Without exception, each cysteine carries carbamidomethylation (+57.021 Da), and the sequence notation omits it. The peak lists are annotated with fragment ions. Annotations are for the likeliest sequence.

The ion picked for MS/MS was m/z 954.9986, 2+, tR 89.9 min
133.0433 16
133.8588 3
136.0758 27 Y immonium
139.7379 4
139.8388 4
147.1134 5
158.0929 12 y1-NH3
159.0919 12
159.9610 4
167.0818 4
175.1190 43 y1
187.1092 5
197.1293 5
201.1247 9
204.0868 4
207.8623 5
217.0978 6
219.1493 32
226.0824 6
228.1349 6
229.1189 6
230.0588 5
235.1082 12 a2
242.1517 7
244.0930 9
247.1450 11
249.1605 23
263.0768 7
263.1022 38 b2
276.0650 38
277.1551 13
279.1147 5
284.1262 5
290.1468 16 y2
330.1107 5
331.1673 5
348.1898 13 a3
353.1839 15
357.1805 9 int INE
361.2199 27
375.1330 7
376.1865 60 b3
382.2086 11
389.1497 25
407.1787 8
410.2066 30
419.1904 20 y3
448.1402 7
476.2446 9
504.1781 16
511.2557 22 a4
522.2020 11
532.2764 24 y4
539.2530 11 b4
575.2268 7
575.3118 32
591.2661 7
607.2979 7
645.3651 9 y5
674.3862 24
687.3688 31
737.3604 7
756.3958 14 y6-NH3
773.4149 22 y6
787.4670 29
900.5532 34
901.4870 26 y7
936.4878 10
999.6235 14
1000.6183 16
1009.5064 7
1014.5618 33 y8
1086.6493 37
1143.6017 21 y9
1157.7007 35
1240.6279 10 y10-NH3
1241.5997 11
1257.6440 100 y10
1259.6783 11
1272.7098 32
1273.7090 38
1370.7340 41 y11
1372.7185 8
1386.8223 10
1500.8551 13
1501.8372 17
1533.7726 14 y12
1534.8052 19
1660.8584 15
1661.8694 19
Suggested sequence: FDLYINELQQLLEDR, 90%
Modified residues: none | Formula: C86H133N21O28 | Explained intensity: 39% | Cleavages seen: 13 of 14 | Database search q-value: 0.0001 | Residues the ladder does not order: F1-D2
Further peaks fit a co-eluting peptide: FVCDLDASVLLVVDSVR, 2+, precursor 954.00. Ions: 247.15 (b2); 361.22 (y3); 407.18 (b3); 476.24 (y4); 522.20 (b4); 674.39 (y6); 787.47 (y7); 900.55 (y8); 999.62 (y9); 1086.65 (y10); 1660.86 (y15)

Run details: The protease used was trypsin. Fragmented using HCD.